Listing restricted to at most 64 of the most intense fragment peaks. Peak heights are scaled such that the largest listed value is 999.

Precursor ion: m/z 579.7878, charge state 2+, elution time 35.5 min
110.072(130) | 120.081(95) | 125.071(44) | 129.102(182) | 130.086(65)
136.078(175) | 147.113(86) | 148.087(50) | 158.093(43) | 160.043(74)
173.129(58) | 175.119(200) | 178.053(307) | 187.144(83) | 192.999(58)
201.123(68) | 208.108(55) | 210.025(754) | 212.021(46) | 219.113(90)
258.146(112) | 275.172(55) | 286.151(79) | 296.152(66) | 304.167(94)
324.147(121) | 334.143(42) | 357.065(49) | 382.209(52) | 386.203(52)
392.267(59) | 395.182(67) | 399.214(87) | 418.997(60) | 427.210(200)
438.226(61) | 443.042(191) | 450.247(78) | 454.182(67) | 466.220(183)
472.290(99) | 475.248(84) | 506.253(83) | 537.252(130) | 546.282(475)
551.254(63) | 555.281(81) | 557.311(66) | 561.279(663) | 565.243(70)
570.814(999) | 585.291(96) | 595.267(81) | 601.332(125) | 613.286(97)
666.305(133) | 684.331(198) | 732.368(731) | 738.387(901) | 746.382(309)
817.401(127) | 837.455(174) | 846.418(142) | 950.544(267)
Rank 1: FAAHWAAEQK [99%]
Modified residues: none
Formula: C54H75N15O14
Calculated mass: 1157.5618 Da
Precursor error: -0.6 ppm
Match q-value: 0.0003
Protein match: ABC transporter, multidrug resistance associated protein (CHLRE_02g097800v5, A0A2K3E226)
Observed mass: 1157.561 Da
Fragment ions:
ion	m/z
imm. H	110.072
imm. F	120.081
y1-H2O	129.102
y1-NH3	130.086
y1	147.113
b2	219.113
y2-NH3	258.146
y2	275.172
y3-H2O	386.203
AHW internal	395.182
a4	399.214
b4	427.210
AAHW internal	466.220
y4	475.248
y9^2+	506.253
y5	546.282
a5	585.291
b5-H2O	595.267
b5	613.286
b6-H2O	666.305
b6	684.331
y6	732.368

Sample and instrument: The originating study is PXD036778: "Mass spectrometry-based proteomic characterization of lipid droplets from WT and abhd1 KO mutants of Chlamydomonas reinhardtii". The sample was sourced from Chlamydomonas reinhardtii. Sample conditions: material: isolated lipid droplets; treatment: nitrogen starvation; genotype: wild type. The proteins underwent trypsin digestion. Instrument for these spectra: Q Exactive HF.